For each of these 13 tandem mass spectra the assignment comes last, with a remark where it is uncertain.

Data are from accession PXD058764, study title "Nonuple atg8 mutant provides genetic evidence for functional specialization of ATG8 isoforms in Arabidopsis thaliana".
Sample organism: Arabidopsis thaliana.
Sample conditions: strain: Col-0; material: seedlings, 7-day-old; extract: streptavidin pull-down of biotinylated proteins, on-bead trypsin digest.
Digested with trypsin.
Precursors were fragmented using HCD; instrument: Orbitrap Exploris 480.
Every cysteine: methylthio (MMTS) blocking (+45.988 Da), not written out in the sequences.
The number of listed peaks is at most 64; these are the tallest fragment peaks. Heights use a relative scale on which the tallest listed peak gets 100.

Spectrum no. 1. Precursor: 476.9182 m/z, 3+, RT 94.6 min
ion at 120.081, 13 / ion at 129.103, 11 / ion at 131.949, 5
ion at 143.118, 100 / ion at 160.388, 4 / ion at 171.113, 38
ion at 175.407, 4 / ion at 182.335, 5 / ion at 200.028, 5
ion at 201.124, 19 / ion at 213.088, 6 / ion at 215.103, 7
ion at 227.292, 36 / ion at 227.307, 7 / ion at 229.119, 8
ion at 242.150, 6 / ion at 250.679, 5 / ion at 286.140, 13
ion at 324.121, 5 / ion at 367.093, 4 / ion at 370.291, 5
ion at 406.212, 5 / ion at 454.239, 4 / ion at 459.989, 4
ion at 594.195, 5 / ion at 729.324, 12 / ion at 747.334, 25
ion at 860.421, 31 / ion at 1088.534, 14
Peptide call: GLAVDIIET(-h2o)EMQK (tentative); or GLAVDIIETE(-h2o)MQK (speculative); or GLAVDIIE(-h2o)TEMQK (speculative)
Too few site-determining ions to place the modification firmly.
Fragment ions, assuming the first:
  143.118 a2+
  171.113 b2+
  860.421 y7+
  747.334 y6+
  201.124 int. DI-CO
  1088.534 y9+
  286.140 int. AVD
  729.324 y6-H2O+
  129.103 y1-H2O+
  229.119 int. DI
  215.103 int. VD
  242.150 b3+
  213.088 int. ET(-h2o)
  406.212 y3+

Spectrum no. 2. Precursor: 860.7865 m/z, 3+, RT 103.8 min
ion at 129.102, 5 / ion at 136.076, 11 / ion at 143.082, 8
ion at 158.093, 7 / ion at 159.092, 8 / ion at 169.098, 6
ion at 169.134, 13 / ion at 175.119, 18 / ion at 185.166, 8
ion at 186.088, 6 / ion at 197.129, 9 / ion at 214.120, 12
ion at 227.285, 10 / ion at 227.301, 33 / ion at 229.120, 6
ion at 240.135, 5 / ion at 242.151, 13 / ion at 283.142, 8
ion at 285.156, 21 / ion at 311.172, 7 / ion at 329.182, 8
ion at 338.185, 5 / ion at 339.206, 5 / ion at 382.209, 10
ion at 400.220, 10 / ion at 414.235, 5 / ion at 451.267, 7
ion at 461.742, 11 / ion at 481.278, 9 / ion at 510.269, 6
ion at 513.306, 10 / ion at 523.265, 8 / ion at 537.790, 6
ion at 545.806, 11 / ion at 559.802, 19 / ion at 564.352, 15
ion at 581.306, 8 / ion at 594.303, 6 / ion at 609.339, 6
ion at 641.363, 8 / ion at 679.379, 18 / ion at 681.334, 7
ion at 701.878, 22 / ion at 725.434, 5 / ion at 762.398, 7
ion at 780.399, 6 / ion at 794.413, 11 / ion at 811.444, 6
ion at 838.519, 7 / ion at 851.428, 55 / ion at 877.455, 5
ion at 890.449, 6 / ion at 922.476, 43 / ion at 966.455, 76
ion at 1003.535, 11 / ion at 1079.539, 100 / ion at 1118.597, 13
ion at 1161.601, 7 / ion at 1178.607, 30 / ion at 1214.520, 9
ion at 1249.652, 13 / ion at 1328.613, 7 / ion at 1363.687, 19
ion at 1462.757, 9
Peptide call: AAVSALQH(ox)QPVVNAVIDGDDIIYR (fair)
Fragment ions:
  1079.539 y9+
  966.455 y8+
  851.428 y7+
  922.476 b9+
  1178.607 y10+
  701.878 b14++
  285.156 int. VNA
  1363.687 y12+
  559.802 b11++
  679.379 y5+
  175.119 y1+
  564.352 y4+
  169.134 int. PV-CO
  242.151 b3+
  1118.597 b11+
  1249.652 y11+
  214.120 int. VN
  794.413 b8+
  136.076 imm(Y)
  461.742 b9++
  382.209 b5-H2O+
  400.220 b5+
  513.306 b6+
  197.129 int. PV
  1462.757 y13+
  481.278 int. PVVNA
  523.265 int. LQH(ox)Q
  329.182 b4+
  143.082 b2+
  641.363 b7+
  451.267 y3+
  158.093 y1-NH3+
  311.172 b4-H2O+
  609.339 b12++
  186.088 int. NA
  510.269 b10++
  229.120 int. ID
  338.185 y2+

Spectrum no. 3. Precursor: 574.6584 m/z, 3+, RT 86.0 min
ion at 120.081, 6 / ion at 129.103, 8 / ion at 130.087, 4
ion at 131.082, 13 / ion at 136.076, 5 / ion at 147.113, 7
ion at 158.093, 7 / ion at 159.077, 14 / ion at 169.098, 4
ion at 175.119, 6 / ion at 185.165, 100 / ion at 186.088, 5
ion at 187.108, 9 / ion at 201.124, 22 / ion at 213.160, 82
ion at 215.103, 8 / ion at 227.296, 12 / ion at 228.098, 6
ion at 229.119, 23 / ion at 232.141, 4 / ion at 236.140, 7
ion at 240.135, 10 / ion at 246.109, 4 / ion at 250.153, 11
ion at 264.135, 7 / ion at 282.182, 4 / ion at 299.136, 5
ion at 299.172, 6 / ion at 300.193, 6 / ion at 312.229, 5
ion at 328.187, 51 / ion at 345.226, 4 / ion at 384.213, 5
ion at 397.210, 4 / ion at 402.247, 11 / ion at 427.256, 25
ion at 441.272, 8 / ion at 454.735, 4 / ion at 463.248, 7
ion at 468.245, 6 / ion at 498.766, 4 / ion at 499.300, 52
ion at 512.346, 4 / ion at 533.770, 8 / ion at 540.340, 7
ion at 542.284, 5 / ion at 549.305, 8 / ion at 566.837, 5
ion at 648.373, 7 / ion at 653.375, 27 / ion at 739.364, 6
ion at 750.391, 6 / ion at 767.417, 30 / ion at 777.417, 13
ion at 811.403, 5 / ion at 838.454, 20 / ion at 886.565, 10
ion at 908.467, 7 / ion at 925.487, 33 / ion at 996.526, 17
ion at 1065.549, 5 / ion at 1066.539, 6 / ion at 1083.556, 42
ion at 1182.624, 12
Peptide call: VLVDIVSASANAT(-h2o)PGLGR (good)
Intensity explained: 84%
Fragment ions:
  185.165 a2+
  213.160 b2+
  499.300 y5+
  328.187 int. LVD
  1083.556 y12+
  925.487 y10+
  767.417 y8+
  653.375 y7+
  427.256 b4+
  229.119 int. DI
  201.124 int. DI-CO
  838.454 y9+
  996.526 y11+
  159.077 int. SA
  131.082 int. SA-CO
  1182.624 y13+
  250.153 y5++
  402.247 y4+
  187.108 int. VS
  215.103 int. VD
  533.770 y12-NH3++
  441.272 int. LVDI
  158.093 y1-NH3+
  463.248 y10++
  540.340 b5+
  908.467 y10-NH3+
  300.193 int. IVS
  1066.539 y12-NH3+
  175.119 y1+
  228.098 int. SAS-H2O
  750.391 y8-NH3+
  186.088 int. AN
  384.213 y8++
  312.229 b3+
  542.284 y12++
  1065.549 y12-H2O+
  232.141 y2+
  246.109 int. SAS
  512.346 a5+
  345.226 y3+
  454.735 y10-NH3++
  282.182 int. IVS-H2O
  498.766 y11++
  169.098 int. VS-H2O

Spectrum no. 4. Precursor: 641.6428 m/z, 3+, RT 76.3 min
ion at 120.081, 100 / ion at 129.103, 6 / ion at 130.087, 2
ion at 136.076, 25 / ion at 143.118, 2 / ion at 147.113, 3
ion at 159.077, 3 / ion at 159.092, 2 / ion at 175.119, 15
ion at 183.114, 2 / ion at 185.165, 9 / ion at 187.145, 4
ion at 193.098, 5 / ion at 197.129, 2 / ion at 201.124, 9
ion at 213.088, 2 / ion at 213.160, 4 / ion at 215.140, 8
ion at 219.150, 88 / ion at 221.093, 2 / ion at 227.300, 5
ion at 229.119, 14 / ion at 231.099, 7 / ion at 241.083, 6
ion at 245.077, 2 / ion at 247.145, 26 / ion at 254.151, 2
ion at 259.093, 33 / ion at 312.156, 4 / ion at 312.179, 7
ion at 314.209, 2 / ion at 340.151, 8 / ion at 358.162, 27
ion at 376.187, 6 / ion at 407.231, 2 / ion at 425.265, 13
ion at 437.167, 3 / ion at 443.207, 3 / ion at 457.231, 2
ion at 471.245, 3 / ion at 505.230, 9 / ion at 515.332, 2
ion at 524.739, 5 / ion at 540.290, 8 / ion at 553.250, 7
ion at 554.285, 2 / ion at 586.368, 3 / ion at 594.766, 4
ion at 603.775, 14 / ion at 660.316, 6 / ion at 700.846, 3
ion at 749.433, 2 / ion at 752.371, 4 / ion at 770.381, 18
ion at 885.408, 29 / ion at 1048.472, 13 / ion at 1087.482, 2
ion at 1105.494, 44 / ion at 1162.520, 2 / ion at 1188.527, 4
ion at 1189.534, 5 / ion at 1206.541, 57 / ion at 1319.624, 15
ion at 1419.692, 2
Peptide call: FVEEVITGYDETDLHR (firm)
Intensity explained: 94%
Fragment ions:
  120.081 imm(F)
  219.150 a2+
  1206.541 y10+
  1105.494 y9+
  259.093 int. EE
  885.408 y7+
  358.162 int. VEE
  247.145 b2+
  136.076 imm(Y)
  770.381 y6+
  175.119 y1+
  1319.624 y11+
  603.775 y10++
  229.119 int. VE
  425.265 y3+
  1048.472 y8+
  201.124 int. VE-CO
  185.165 int. VI-CO
  505.230 b4+
  340.151 int. VEE-H2O
  540.290 y4+
  215.140 int. IT
  231.099 int. ET
  312.179 y2+
  553.250 y9++
  241.083 int. EE-H2O
  376.187 b3+
  660.316 y11++
  524.739 y8++
  193.098 int. GY-CO
  1189.534 y10-H2O+ isotope
  213.160 int. VI
  187.145 int. IT-CO
  594.766 y10-H2O++
  1188.527 y10-H2O+
  752.371 y6-H2O+
  437.167 int. TGYD
  443.207 y7++
  471.245 int. EEVI
  700.846 y12-H2O++
  159.077 int. TG
  213.088 int. ET-H2O
  197.129 int. IT-H2O
  245.077 int. DE
  457.231 int. VEEV
  1087.482 y9-H2O+
  314.209 int. VIT
  221.093 int. GY

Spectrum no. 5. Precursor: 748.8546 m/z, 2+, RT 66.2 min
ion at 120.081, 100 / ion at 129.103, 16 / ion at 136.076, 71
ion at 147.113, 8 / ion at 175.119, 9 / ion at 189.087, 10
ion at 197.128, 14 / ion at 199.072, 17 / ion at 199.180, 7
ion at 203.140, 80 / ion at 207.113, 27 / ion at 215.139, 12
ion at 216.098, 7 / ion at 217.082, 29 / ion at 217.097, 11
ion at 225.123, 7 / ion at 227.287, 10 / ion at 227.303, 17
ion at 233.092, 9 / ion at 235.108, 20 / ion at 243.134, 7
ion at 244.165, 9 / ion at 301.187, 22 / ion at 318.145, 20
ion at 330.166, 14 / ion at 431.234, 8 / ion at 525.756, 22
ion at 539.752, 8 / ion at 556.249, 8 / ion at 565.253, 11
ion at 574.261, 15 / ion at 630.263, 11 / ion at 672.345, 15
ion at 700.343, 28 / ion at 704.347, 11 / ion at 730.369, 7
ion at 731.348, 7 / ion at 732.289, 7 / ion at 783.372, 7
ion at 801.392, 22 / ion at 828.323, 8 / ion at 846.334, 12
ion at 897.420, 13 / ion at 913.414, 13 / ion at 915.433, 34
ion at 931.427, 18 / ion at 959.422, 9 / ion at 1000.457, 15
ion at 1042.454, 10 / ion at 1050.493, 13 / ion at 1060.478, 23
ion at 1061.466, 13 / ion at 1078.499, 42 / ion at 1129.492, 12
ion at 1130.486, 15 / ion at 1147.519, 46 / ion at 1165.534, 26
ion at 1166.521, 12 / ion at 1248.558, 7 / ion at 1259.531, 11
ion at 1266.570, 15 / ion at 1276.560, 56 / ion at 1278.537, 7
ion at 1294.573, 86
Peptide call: FSTLNHTNYSELA (firm)
Intensity explained: 71%
Fragment ions:
  120.081 imm(F)
  1294.573 b11+
  203.140 y2+
  136.076 imm(Y)
  1276.560 b11-H2O+
  1147.519 b10-H2O+
  1078.499 b9+
  915.433 b8+
  217.082 int. SE
  700.343 b6+
  207.113 a2+
  1165.534 b10+
  1060.478 b9-H2O+
  801.392 b7+
  318.145 b3-H2O+
  235.108 b2+
  199.072 int. SE-H2O
  672.345 a6+
  574.261 b10-H2O++
  1266.570 a11+
  197.128 int. TL-H2O
  330.166 int. SEL
  897.420 b8-H2O+
  1061.466 b9-NH3+
  215.139 int. TL
  217.097 b2-H2O+
  189.087 int. ST
  431.234 b4-H2O+
  539.752 b9++
  243.134 int. EL
  216.098 int. TN
  225.123 int. EL-H2O

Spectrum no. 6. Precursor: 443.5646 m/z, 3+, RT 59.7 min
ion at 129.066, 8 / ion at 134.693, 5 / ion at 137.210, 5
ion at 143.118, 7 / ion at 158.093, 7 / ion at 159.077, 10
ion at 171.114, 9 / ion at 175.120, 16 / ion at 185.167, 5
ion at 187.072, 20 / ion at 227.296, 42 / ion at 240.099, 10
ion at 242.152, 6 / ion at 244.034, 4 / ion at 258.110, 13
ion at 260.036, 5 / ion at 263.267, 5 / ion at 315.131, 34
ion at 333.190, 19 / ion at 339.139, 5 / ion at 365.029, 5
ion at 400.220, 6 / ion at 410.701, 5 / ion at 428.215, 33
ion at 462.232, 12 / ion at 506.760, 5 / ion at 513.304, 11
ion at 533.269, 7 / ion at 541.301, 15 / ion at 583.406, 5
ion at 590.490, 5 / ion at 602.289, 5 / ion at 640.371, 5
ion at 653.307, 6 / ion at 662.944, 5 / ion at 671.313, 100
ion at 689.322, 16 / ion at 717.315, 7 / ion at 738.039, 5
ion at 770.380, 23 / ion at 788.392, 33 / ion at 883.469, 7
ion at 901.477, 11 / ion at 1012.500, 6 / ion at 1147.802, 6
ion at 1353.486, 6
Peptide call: LGEQLVSS(-h2o)AEGTR (fair); or LGEQLVS(-h2o)SAEGTR (speculative)
Too few site-determining ions to place the modification firmly.
Fragment ions, assuming the first:
  671.313 y7-H2O+
  315.131 int. GEQ
  428.215 b4+
  788.392 y8+
  770.380 y8-H2O+
  187.072 int. GE
  333.190 y3+
  689.322 y7+
  175.120 y1+
  541.301 b5+
  258.110 int. EQ
  462.232 y4+
  513.304 a5+
  901.477 y9+
  159.077 int. GT
  240.099 int. EQ-H2O
  171.114 b2+
  143.118 a2+
  533.269 y5+
  883.469 y9-H2O+
  158.093 y1-NH3+
  1012.500 y10-NH3+
  242.152 int. QL
  400.220 a4+
  640.371 b6+
  506.760 y10-NH3++
  602.289 y6+

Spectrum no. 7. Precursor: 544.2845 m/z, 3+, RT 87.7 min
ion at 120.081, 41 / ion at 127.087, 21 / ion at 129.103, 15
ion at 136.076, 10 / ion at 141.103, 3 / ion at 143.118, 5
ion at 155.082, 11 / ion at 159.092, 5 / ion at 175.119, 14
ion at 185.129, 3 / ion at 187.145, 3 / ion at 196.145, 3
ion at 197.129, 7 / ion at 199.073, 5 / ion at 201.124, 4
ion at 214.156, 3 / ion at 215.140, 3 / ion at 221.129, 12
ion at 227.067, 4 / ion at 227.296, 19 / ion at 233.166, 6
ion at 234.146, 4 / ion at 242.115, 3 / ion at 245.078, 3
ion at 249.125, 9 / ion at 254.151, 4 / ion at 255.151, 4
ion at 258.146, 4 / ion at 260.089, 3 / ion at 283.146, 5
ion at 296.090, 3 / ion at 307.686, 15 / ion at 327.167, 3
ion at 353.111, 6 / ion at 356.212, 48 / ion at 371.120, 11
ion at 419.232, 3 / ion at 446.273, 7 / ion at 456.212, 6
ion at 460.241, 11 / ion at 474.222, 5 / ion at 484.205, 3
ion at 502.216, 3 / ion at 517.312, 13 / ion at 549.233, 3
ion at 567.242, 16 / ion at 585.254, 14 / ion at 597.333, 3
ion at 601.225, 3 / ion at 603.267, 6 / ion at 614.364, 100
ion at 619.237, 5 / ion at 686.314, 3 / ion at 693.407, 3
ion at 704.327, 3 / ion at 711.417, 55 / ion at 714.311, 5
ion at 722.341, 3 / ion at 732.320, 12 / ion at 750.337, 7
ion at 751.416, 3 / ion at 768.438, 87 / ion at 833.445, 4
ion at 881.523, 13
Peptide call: EDSGLTFIGPPASAIR (firm)
Intensity explained: 77%
Fragment ions:
  614.364 y6+
  768.438 y8+
  711.417 y7+
  356.212 y7++
  120.081 imm(F)
  127.087 int. GP-CO
  307.686 y6++
  175.119 y1+
  585.254 b6-H2O+
  881.523 y9+
  517.312 y5+
  732.320 b7-H2O+
  221.129 int. TF-CO
  371.120 b4-H2O+
  155.082 int. GP
  249.125 int. TF
  197.129 int. LT-H2O
  750.337 b7+
  446.273 y4+
  603.267 b6+
  474.222 a5+
  227.067 b2-H2O+
  258.146 int. SGL
  502.216 b5+
  245.078 b2+
  215.140 int. LT
  327.167 int. PASA
  187.145 int. LT-CO
  597.333 y6-NH3+
  693.407 y7-H2O+
  484.205 b5-H2O+
  185.129 int. AI
  722.341 a7+
  419.232 int. GLTF
  260.089 int. DSG

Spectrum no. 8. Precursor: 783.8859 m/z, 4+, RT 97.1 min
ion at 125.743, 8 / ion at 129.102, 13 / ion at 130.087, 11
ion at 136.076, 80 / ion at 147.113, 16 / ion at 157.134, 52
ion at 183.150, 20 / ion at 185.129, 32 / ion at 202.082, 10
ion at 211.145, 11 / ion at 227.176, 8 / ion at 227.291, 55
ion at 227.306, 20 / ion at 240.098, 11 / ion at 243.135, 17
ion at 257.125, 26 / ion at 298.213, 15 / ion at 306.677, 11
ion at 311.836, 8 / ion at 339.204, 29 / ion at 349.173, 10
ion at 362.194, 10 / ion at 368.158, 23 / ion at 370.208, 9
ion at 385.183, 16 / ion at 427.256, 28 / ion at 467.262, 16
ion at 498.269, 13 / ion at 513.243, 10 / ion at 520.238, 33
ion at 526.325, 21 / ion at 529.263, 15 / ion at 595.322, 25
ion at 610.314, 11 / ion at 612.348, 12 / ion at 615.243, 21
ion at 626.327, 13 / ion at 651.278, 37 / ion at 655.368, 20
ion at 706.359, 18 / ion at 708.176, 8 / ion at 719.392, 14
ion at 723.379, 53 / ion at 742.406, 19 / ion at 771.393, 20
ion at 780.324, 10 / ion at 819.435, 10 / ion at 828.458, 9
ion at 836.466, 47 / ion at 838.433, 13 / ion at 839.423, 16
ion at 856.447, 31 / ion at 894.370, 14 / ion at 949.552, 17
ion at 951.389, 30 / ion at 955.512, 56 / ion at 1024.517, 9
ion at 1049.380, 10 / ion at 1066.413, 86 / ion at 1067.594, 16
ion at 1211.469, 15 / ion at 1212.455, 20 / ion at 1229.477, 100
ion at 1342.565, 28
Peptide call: ALLEVESNVPIQQQQLLYN(deam)GNEMGNSDK (firm)
Intensity explained: 75%
Fragment ions:
  1229.477 y11+
  1066.413 y10+
  136.076 imm(Y)
  955.512 b9+
  723.379 int. PIQQQQ
  157.134 a2+
  651.278 y6+
  520.238 y5+
  185.129 b2+
  856.447 b8+
  951.389 y9+
  339.204 int. PIQ
  427.256 b4+
  1342.565 y12+
  257.125 int. QQ
  595.322 int. PIQQQ
  615.243 y11++
  526.325 b5+
  183.150 int. PI-CO
  655.368 b6+
  1212.455 y11-NH3+
  742.406 b7+
  243.135 int. LE
  839.423 b8-NH3+
  385.183 int. QQQ
  147.113 y1+
  467.262 int. PIQQ
  298.213 b3+
  1211.469 y11-H2O+
  894.370 y8+
  129.102 y1-H2O+
  838.433 b8-H2O+
  498.269 int. IQQQ
  211.145 int. PI
  130.087 y1-NH3+
  780.324 y7+
  513.243 int. QQQQ
  1049.380 y10-NH3+
  349.173 y3+
  202.082 int. SN
  370.208 int. IQQ
  227.176 int. LL

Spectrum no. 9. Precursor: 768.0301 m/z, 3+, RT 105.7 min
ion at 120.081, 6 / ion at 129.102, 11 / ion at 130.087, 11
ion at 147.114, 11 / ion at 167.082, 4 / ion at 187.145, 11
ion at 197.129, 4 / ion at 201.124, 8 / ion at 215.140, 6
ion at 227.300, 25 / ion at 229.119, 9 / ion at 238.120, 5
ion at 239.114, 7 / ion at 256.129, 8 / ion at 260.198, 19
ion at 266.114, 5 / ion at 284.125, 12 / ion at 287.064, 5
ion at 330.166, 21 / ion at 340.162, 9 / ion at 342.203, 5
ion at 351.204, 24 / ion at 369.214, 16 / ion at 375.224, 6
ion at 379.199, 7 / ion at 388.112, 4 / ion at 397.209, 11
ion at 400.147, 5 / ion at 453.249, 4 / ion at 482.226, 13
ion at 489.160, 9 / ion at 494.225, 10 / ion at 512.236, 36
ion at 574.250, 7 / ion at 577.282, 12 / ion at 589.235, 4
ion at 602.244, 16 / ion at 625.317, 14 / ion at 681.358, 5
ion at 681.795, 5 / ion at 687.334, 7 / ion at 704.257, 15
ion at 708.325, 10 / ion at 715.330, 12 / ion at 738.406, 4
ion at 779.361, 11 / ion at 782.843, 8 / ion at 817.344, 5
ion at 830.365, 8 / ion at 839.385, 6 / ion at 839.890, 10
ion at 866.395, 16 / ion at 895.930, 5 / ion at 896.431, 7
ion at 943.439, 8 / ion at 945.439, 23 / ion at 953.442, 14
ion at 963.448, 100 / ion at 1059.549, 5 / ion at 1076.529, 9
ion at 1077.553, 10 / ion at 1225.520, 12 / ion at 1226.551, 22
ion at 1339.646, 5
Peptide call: (pyro)-EATLDILTTHCIPSAMSDDLK (fair)
Fragment ions:
  963.448 y9+
  512.236 b5+
  945.439 y9-H2O+
  1226.551 b11+
  330.166 int. TLD
  260.198 y2+
  369.214 a4+
  866.395 y8+
  953.442 y17++
  625.317 b6+
  482.226 y9++
  1225.520 y11+
  577.282 y5+
  284.125 b3+
  397.209 b4+
  129.102 y1-H2O+
  130.087 y1-NH3+
  187.145 int. TL-CO
  779.361 y7+
  147.114 y1+
  1077.553 b10+
  839.890 y15++ isotope
  708.325 y6+
  494.225 b5-H2O+
  1076.529 y10+
  340.162 int. TTH
  229.119 int. LD
  489.160 int. TTHC
  256.129 a3+
  782.843 y14++
  201.124 int. LD-CO
  379.199 b4-H2O+
  896.431 y16++ isotope
  239.114 int. TH
  839.385 y15++
  375.224 y3+
  215.140 int. TL
  1059.549 b10-H2O+
  895.930 y16++
  681.795 y12++
  266.114 b3-H2O+
  400.147 int. HCI
  1339.646 b12+
  342.203 int. LDI
  287.064 int. HC
  388.112 int. THC
  197.129 int. TL-H2O
  738.406 b7+
  453.249 int. LTTH

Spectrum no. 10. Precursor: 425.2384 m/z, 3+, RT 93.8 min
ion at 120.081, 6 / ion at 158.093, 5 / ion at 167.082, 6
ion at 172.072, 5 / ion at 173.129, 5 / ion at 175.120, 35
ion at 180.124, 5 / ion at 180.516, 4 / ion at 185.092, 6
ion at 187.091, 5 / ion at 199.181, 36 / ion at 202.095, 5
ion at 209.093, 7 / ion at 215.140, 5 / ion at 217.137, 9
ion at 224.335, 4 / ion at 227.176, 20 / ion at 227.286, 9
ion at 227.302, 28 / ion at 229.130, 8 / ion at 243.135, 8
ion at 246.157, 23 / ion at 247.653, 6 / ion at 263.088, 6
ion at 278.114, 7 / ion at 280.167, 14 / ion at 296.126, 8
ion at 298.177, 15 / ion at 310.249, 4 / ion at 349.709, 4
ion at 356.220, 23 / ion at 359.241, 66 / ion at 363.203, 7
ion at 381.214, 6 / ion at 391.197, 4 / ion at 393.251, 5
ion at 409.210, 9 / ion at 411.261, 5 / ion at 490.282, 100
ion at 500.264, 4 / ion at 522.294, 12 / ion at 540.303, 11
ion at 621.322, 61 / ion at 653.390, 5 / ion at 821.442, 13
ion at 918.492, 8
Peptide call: IIEPSLMMLAR (firm)
Intensity explained: 76%
Fragment ions:
  490.282 y4+
  359.241 y3+
  621.322 y5+
  199.181 a2+
  175.120 y1+
  246.157 y2+
  356.220 b3+
  227.176 b2+
  298.177 int. PSL
  280.167 int. PSL-H2O
  821.442 y7+
  522.294 b5-H2O+
  540.303 b5+
  229.130 y2-NH3+
  918.492 y8+
  243.135 int. IE
  185.092 int. PS
  263.088 int. MM
  167.082 int. PS-H2O
  215.140 int. IE-CO
  158.093 y1-NH3+
  653.390 b6+
  180.124 y3++

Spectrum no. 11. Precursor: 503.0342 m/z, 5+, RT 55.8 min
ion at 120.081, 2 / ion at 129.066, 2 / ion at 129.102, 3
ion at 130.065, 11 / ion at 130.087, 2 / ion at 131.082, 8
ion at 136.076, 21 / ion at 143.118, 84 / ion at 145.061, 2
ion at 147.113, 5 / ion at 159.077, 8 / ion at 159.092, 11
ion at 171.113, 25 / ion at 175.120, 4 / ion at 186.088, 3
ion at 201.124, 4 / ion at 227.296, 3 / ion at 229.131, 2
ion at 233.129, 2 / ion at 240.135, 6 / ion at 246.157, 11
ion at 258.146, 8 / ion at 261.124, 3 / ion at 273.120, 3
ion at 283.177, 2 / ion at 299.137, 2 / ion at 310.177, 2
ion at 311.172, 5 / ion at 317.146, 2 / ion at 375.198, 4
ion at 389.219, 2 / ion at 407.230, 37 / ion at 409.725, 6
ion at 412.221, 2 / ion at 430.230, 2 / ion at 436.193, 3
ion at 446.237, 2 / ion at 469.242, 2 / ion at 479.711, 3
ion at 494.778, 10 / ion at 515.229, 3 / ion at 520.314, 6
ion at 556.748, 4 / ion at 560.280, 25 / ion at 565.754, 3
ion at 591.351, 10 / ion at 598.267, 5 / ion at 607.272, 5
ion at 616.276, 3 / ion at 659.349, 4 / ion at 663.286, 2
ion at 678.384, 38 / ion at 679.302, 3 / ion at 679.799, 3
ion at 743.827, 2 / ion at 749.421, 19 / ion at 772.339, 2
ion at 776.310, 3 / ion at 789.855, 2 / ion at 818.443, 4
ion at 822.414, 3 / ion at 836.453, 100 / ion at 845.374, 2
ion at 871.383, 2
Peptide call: N(deam)NYRNAHSATTWSGQYVGGAEAR (speculative); or NN(deam)YRNAHSATTWSGQYVGGAEAR (speculative); or NNYRN(deam)AHSATTWSGQYVGGAEAR (speculative)
Too few site-determining ions to place the modification firmly.
Fragment ions, assuming the first:
  560.280 y6+
  136.076 imm(Y)
  159.092 imm(W)
  246.157 y2+
  607.272 b11-H2O++
  556.748 b10-H2O++
  659.349 y7+
  375.198 y3+
  175.120 y1+
  822.414 y8+
  186.088 int. GGA
  273.120 int. SGQ
  616.276 b11++
  515.229 b9++
  436.193 b7++
  565.754 b10++
  479.711 b8++
  845.374 b15++
  446.237 y4+
  772.339 b14-H2O++
  663.286 b5+
  871.383 b7+
  743.827 b13-H2O++
  229.131 y2-NH3+

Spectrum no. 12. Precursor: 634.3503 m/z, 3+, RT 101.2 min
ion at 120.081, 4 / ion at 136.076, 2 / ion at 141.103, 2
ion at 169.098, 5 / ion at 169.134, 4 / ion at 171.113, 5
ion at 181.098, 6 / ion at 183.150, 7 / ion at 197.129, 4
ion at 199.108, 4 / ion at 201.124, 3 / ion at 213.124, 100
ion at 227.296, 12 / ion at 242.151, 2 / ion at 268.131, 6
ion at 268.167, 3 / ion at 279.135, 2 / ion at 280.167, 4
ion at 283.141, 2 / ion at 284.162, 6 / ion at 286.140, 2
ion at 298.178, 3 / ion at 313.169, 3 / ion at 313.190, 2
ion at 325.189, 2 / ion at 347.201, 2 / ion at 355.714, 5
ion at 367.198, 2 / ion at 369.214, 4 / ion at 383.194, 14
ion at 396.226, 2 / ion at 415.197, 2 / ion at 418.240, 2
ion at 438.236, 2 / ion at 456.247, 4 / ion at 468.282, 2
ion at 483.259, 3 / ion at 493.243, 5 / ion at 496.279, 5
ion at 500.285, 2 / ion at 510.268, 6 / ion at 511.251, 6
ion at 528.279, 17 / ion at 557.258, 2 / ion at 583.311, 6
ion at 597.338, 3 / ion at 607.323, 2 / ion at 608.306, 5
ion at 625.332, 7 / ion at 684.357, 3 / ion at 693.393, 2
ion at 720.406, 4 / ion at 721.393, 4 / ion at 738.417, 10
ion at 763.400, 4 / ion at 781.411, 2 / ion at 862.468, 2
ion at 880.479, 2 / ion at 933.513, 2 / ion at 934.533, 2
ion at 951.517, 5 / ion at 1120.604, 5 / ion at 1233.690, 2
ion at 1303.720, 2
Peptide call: IGAATNPIPVADISPTVAPP (firm)
Intensity explained: 74%
Fragment ions:
  213.124 y2+
  528.279 b6+
  383.194 int. PVAD
  738.417 b8+
  625.332 b7+
  181.098 int. PT-H2O
  511.251 b6-NH3+
  583.311 int. PVADIS
  510.268 b6-H2O+
  284.162 y3+
  169.098 int. AP
  608.306 b7-NH3+
  1120.604 b12+
  171.113 b2+
  496.279 int. PVADI
  199.108 int. PT
  721.393 b8-NH3+
  369.214 int. PTVA
  280.167 int. ISP-H2O
  169.134 int. PV-CO
  720.406 b8-H2O+
  197.129 int. PV
  268.167 int. PVA
  298.178 int. ISP
  201.124 int. IS
  597.338 a7+
  1233.690 b13+
  607.323 b7-H2O+
  500.285 a6+
  242.151 b3+
  396.226 b5-H2O+
  141.103 int. AP-CO
  325.189 int. NPI
  934.533 b10+
  286.140 int. VAD
  313.190 b4+

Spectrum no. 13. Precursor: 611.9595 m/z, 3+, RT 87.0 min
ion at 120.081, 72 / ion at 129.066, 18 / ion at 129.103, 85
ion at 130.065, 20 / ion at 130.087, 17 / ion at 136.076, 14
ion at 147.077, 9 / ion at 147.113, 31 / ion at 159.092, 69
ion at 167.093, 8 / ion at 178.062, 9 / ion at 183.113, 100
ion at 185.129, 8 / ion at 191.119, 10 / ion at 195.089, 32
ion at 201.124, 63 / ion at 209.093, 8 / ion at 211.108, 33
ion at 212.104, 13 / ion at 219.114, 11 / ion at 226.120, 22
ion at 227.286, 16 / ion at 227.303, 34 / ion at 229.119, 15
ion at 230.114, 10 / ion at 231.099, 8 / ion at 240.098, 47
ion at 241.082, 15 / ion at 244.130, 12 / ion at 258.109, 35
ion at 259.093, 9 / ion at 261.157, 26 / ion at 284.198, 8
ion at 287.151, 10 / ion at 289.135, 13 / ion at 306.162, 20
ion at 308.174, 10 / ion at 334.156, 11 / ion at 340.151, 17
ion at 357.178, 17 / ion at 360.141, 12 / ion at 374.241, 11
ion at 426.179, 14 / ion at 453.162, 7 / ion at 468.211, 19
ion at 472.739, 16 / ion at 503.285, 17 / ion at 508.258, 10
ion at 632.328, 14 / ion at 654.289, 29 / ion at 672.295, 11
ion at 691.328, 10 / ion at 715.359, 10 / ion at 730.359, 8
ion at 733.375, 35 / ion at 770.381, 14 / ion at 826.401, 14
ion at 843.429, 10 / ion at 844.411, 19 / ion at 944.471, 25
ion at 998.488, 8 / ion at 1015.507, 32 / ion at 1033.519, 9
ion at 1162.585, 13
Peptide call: not identified